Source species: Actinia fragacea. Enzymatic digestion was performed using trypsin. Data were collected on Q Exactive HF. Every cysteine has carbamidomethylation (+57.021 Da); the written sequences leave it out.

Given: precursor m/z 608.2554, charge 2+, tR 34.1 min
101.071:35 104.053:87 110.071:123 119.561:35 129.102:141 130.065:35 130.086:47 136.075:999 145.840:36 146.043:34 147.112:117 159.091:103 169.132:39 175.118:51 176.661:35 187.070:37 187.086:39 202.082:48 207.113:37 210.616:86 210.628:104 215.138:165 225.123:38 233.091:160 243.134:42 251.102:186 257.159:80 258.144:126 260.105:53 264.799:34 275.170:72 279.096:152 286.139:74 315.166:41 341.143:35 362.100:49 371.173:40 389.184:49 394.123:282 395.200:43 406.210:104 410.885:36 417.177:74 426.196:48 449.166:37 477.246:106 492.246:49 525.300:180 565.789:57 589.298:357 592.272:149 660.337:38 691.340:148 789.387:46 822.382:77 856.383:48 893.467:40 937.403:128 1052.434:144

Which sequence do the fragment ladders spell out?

With m/z 608.2554 and charge 2+, the precursor has a neutral mass of 1214.496 Da.

y series, read from the C-terminus, beginning at water plus a proton (19.018):
y1 147.112: +128.094 = K
y2 275.170: +128.058 = Q
y3 406.210: +131.040 = M
y4 477.246: +71.036 = A
y5 592.272: +115.026 = D
y6 691.340: +99.068 = V
y7 822.382: +131.042 = M
y8 937.403: +115.021 = D
y9 1052.434: +115.031 = D
Beyond the last y ion, up to the whole peptide (MH+): 163.07 = Y

Start at 1.007 (a proton) and follow the b series from the N-terminus:
b2 279.096: +278.089 = perhaps D + Y, or M + M(+15.99) (order unknown)
b3 394.123: +115.027 = D

The match is the peptide YDDMVDAMQK. Its calculated mass is 1214.495 Da.

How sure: 99%
Assigned peaks:
imm. Q	101.071
imm. M	104.053
y1-H2O	129.102
y1-NH3	130.086
imm. Y	136.075
y1	147.112
internal DA	187.070
a2	251.102
y2-H2O	257.159
y2-NH3	258.144
internal MQ	260.105
y2	275.170
b2	279.096
internal VDA	286.139
internal DDM	362.100
y3-NH3	389.184
b3	394.123
y3	406.210
internal MVDA	417.177
y4	477.246
y5	592.272
y6	691.340
y7	822.382
y8	937.403
y9	1052.434